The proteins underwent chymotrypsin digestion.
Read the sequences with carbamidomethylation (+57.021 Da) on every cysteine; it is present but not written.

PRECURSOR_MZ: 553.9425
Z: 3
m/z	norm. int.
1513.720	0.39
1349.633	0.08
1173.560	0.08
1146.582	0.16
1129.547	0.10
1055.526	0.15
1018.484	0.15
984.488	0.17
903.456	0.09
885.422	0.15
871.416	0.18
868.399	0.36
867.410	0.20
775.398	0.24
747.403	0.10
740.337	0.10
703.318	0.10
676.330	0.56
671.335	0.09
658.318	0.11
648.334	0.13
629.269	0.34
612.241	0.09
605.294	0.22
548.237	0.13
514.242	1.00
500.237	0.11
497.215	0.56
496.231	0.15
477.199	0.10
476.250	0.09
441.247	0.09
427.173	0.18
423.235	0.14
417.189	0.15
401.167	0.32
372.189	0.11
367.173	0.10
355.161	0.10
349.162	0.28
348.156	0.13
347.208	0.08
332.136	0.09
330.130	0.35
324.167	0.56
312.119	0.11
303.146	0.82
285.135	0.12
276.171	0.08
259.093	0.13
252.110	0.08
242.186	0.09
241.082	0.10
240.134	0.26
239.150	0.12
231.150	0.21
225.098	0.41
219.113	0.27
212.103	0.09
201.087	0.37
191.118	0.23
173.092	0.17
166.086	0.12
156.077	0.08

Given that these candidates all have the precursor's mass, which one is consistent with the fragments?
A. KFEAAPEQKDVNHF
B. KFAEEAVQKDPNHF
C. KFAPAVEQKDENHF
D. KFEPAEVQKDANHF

Result: B, KFAEEAVQKDPNHF.

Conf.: 99%
Peak labels: 514.242 (y4) | 303.146 (y2) | 676.330 (b6) | 497.215 (y4-NH3) | 1513.720 (y13-H2O) | 201.087 (AE internal) | 868.399 (y7-NH3) | 330.130 (AEE internal) | 629.269 (y5) | 401.167 (AEEA internal) | 349.162 (PNH internal) | 219.113 (FA internal) | 775.398 (b7) | 191.118 (FA-CO internal) | 605.294 (b5) | 867.410 (y7-H2O) | 984.488 (y8) | 173.092 (AE-CO internal) | 1146.582 (b10) | 885.422 (y7) | 1055.526 (y9) | 496.231 (y4-H2O) | 417.189 (y3) | 648.334 (a6) | 259.093 (EE internal) | 348.156 (FAE internal) | 166.086 (y1) | 285.135 (y2-H2O) | 658.318 (b6-H2O) | 372.189 (QKD internal) | 312.119 (AEE-H2O internal) | 747.403 (a7) | 1129.547 (b10-NH3) | 477.199 (FAEE internal) | 740.337 (y6-NH3) | 241.082 (EE-H2O internal) | 476.250 (b4) | 212.103 (PN internal) | 612.241 (y5-NH3) | 903.456 (b8) | 276.171 (b2) | 252.110 (NH internal) | 347.208 (b3)